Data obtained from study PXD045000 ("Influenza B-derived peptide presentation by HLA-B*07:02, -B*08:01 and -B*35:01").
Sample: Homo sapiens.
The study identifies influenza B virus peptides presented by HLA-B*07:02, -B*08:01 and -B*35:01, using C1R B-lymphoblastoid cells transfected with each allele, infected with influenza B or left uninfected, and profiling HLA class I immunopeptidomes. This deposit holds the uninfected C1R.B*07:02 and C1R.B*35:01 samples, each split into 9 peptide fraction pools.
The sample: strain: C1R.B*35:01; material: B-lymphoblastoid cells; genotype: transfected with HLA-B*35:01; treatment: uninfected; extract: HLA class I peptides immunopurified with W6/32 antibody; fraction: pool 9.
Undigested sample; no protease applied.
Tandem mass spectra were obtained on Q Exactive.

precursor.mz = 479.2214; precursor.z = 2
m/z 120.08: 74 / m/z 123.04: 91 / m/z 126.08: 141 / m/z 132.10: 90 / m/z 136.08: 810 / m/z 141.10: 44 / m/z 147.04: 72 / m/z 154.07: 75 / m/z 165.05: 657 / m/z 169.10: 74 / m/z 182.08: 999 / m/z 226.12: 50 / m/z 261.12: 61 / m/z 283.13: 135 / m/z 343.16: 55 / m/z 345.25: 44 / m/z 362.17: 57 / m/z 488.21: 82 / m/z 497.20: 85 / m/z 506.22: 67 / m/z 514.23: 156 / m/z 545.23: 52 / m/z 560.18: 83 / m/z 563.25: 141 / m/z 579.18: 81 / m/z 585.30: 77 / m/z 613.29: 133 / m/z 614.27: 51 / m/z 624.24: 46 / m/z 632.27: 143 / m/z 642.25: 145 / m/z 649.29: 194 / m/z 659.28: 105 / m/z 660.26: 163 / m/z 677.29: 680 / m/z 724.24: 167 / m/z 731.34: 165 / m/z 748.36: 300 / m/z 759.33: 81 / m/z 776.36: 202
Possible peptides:
1. YPTGSGNVY - probable, 95%
PTMs: none | Chemical formula: C43H60N10O15 | Theoretical neutral mass: 956.4240 Da | Mass error: +4.5 ppm | Explained intensity: 61% | Backbone bonds with an ion: 6 of 8 | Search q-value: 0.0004 | Observed mass: 956.428 Da | Order not shown by the fragments: Y1-P2, G4-S5
Ion assignments:
- y1, 182.08
- imm. Y, 136.08
- b7, 677.29
- a8, 748.36
- b8, 776.36
- a7, 649.29
- b7-NH3, 660.26
- internal PTGSGN, 514.23
- b6, 563.25
- b7-H2O, 659.28
- b5-H2O, 488.21
- b8-NH3, 759.33
- b5, 506.22
- b2, 261.12
- b3, 362.17
- internal PTGS, 343.16
- b6-H2O, 545.23